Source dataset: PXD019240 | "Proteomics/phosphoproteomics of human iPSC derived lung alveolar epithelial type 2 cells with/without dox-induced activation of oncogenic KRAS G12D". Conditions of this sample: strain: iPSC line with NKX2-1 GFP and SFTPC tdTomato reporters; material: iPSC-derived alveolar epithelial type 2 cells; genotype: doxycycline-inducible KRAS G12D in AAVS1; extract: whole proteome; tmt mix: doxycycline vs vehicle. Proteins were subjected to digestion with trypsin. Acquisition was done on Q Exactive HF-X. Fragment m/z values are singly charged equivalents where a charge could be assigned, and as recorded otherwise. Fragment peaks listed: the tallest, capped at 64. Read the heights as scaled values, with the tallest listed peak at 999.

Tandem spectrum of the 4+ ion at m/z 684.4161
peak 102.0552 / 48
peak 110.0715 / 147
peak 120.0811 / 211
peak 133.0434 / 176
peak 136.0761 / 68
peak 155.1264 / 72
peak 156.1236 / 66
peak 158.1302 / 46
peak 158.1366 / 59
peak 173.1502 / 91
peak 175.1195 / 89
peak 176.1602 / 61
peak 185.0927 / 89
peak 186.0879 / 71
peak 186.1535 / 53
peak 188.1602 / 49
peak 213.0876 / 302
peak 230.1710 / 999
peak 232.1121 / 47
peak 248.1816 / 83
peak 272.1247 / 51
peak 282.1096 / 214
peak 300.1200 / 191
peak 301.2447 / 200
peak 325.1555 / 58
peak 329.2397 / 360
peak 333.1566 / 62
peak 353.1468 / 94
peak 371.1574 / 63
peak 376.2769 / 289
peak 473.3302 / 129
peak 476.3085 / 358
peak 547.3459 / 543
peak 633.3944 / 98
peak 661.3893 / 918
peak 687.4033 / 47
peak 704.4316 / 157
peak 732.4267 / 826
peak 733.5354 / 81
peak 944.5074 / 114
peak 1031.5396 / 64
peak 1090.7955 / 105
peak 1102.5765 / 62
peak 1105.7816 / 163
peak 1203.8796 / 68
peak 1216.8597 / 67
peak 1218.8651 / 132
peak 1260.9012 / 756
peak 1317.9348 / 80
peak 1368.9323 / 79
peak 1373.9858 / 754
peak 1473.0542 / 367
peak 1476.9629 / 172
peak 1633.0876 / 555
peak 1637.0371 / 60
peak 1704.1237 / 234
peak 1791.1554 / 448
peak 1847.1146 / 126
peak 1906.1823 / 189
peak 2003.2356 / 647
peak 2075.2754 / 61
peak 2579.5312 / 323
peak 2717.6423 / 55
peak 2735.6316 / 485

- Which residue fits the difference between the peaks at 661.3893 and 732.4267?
  The distance between the peaks is 71.0374, which fits the residue mass of alanine (A), 71.0371.

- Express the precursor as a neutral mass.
  That works out to 2733.635 Da: (m/z − 1.00728) × 4.

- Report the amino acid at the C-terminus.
  Lysine, i.e. K.

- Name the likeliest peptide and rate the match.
  (+229.16)-VFANAPDSAC(+57.02)VIGLK(+229.16)K(+229.16)K(+229.16)
Certainty: secure, 99%

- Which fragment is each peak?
  120.08 -> imm F | 133.04 -> imm C(cam) | 185.09 -> PD-28 internal | 186.09 -> AN internal | 213.09 -> PD internal | 230.17 -> intact tag | 282.11 -> PDS-18 internal | 300.12 -> PDS internal | 301.24 -> a1 | 329.24 -> b1 | 333.16 -> FAN internal | 371.16 -> APDS internal | 376.28 -> y1 | 476.31 -> b2 | 547.35 -> b3 | 633.39 -> a4 | 661.39 -> b4 | 704.43 -> a5 | 732.43 -> b5 | 733.54 -> y2 | 944.51 -> b7 | 1031.54 -> b8 | 1090.80 -> y3 | 1102.58 -> b9 | 1203.88 -> y4 | 1260.90 -> y5 | 1373.99 -> y6 | 1473.05 -> y7 | 1633.09 -> y8 | 1704.12 -> y9 | 1791.16 -> y10 | 1906.18 -> y11 | 2003.24 -> y12

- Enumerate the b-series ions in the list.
  b1, b2, b3, b4, b5, b7, b8 and b9.

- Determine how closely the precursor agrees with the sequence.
  The m/z should be 684.4169 in theory, so the error is -1.2 ppm.

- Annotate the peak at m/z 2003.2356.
  You are looking at y12 at m/z 2003.2356, which corresponds to the last 12 residues (PDSACVIGLKKK), charge 1+.

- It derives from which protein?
  ATP-dependent 6-phosphofructokinase, liver type (PFKL, P17858), residues 699 to 715.